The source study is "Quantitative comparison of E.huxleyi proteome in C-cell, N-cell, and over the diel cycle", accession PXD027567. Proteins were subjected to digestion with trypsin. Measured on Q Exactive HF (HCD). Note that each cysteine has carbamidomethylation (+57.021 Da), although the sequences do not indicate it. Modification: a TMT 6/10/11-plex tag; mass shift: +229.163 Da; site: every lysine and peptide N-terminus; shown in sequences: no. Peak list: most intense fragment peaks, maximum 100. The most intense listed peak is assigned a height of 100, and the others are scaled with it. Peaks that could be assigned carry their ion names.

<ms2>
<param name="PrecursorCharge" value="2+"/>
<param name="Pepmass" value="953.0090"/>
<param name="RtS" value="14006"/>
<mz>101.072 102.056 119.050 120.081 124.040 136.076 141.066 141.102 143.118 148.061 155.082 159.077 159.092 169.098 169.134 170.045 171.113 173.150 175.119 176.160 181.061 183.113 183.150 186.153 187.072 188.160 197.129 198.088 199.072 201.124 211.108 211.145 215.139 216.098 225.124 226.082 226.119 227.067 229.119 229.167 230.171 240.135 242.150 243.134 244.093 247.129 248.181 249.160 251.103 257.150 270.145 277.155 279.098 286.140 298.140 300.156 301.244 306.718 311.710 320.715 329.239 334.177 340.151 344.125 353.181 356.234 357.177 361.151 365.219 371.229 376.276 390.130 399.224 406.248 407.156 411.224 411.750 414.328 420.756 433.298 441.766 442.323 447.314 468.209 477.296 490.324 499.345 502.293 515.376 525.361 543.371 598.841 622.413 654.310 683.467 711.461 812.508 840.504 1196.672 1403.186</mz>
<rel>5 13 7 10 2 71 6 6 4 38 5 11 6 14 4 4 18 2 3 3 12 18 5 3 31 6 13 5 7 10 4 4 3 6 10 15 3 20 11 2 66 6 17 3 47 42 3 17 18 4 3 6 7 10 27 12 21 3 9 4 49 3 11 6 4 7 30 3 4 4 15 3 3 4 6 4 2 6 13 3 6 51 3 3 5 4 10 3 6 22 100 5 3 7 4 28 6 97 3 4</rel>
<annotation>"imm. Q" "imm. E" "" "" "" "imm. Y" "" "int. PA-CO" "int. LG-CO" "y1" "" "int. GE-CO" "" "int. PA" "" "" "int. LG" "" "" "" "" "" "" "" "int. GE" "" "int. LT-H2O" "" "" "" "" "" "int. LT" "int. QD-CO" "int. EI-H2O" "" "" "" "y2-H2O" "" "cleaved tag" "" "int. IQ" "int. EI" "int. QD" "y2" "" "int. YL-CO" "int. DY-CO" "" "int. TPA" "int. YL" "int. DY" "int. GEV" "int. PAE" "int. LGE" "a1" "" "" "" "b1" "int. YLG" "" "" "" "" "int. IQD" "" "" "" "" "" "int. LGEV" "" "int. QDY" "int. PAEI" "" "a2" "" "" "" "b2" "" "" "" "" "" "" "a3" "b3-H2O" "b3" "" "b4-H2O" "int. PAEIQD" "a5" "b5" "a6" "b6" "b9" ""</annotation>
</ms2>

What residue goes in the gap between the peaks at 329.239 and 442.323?
With a residue mass of 113.084, leucine or isoleucine (L/I) matches the gap of 113.084.

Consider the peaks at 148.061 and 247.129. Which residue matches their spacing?
Peak-to-peak difference 99.068; matches valine (V), residue mass 99.068.

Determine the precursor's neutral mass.
Taking the proton mass 1.00728 off the m/z and then multiplying by 2 gives 1904.003 Da.

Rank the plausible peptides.
VLTPAEIQDYLGEVE
Estimated confidence: very strong